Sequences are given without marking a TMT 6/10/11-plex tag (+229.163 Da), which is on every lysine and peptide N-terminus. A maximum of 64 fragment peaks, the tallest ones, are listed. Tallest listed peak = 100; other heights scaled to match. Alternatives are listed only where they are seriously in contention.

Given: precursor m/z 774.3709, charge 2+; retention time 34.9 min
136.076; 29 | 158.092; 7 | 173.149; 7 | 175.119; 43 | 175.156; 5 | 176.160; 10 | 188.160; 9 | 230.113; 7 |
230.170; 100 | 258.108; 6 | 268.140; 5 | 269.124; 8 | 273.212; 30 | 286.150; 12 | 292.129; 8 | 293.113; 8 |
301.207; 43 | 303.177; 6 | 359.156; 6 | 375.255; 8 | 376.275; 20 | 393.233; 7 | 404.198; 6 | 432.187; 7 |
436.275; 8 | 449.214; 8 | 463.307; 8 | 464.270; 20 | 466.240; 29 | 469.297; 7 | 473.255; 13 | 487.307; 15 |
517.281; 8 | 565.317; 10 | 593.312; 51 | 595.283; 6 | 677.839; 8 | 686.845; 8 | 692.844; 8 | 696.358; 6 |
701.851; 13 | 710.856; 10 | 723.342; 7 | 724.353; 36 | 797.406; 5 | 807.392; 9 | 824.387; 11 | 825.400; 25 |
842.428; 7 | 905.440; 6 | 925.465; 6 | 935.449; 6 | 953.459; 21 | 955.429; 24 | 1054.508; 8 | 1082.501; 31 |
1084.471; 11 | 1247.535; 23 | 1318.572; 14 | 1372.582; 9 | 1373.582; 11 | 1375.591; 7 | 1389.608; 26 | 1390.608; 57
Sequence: AYEMTQEYQR, firm
Mods: only the fixed ones
Formula: C64[13C]4H103N16[15N]O22S
Calculated mass: 1546.7289 Da
Matched intensity: 67%
Bonds covered: 9 of 9
Measured neutral mass: 1546.727 Da
Peaks accounted for:
Y immonium	136.076
y1-17	158.092
y1	175.119
TQ internal	230.113
tag ion	230.170
QE internal	258.108
a1	273.212
y2-17	286.150
YQ internal	292.129
YE internal	293.113
b1	301.207
y2	303.177
TQE internal	359.156
a2	436.275
y3-17	449.214
b2	464.270
y3	466.240
a3	565.317
b3	593.312
y4	595.283
a4	696.358
y5	723.342
b4	724.353
a5	797.406
b5-18	807.392
y6	824.387
b5	825.400
a6	925.465
b6-18	935.449
b6	953.459
y7	955.429
a7	1054.508
b7	1082.501
y8	1084.471
y9	1247.535

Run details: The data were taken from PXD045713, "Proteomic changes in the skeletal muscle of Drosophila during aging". Taxonomy: Drosophila melanogaster. Conditions of this sample: run type: fraction series; strain: w1118; material: thorax (skeletal muscle), male; mixed conditions: age 1 week and 8 weeks; fraction: 7. The proteins had been digested by trypsin. Acquisition details: instrument Orbitrap Fusion, fragmentation HCD.